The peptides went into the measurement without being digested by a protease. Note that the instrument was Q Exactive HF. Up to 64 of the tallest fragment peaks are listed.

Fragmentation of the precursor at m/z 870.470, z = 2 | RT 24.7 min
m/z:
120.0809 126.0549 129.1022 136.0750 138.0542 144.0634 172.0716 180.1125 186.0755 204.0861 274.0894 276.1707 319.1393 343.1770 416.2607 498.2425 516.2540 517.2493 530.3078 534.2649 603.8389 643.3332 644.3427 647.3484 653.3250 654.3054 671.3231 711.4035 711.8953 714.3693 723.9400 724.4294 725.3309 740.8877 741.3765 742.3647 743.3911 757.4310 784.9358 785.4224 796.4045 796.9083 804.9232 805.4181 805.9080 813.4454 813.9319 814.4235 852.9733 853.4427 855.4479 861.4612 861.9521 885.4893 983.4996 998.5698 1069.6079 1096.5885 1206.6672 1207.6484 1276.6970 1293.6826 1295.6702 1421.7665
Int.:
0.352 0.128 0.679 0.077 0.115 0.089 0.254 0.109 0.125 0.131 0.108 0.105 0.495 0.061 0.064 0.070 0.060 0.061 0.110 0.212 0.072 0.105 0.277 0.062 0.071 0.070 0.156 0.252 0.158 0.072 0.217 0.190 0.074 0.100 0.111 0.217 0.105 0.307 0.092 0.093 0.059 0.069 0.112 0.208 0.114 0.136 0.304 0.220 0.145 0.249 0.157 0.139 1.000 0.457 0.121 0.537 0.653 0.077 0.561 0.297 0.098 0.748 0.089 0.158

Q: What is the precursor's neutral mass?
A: 1738.925 Da = 2 × (m/z − 1.00728).

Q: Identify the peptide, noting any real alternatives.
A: NGFKSHALQLNNRQI
Conf.: 0.99
Also possible: none

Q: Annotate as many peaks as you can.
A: 120.0809 (imm(F)) | 172.0716 (b(2)) | 276.1707 (internal FK) | 319.1393 (b(3)) | 416.2607 (y(3)) | 516.2540 (b(5)-18) | 530.3078 (y(4)) | 534.2649 (b(5)) | 603.8389 (y(10)^2) | 643.3332 (a(6)) | 644.3427 (y(5)) | 647.3484 (y(11)^2) | 654.3054 (b(6)-17) | 671.3231 (b(6)) | 711.4035 (y(12)^2) | 714.3693 (a(7)) | 725.3309 (b(7)-17) | 740.8877 (b(13)^2) | 742.3647 (b(7)) | 757.4310 (y(6)) | 784.9358 (y(13)^2) | 796.4045 (b(14)-17^2) | 796.9083 (b(14)-17^2+i) | 804.9232 (b(14)^2) | 805.4181 (b(14)^2+i) | 813.4454 (y(14)^2) | 855.4479 (b(8)) | 861.4612 (precursor-18^2) | 861.9521 (precursor-17^2) | 885.4893 (y(7)) | 983.4996 (b(9)) | 998.5698 (y(8)) | 1069.6079 (y(9)) | 1096.5885 (b(10)) | 1206.6672 (y(10)) | 1293.6826 (y(11))

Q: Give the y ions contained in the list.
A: y3, y4, y5, y6, y7, y8, y9, y10, y11, y12, y13 and y14.

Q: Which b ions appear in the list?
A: b2, b3, b5, b6, b7, b8, b9, b10, b13 and b14.